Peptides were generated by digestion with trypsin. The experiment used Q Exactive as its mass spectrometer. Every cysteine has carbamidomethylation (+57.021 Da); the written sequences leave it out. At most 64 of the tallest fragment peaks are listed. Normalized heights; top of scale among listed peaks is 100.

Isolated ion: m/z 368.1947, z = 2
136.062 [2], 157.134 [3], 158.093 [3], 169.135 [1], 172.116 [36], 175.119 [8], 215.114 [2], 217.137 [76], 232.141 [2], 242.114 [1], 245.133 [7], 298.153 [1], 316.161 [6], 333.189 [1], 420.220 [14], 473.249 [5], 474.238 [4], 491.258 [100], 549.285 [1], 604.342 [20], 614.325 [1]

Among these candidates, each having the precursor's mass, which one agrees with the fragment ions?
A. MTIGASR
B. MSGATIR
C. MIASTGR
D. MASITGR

C.

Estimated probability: 99%
Labelled peaks: 158.09 y(1)-NH3; 175.12 y(1); 215.11 y(2)-NH3; 217.14 a(2); 232.14 y(2); 245.13 b(2); 316.16 y(3)-NH3; 333.19 y(3); 420.22 y(4); 473.25 y(5)-H2O; 491.26 y(5); 604.34 y(6)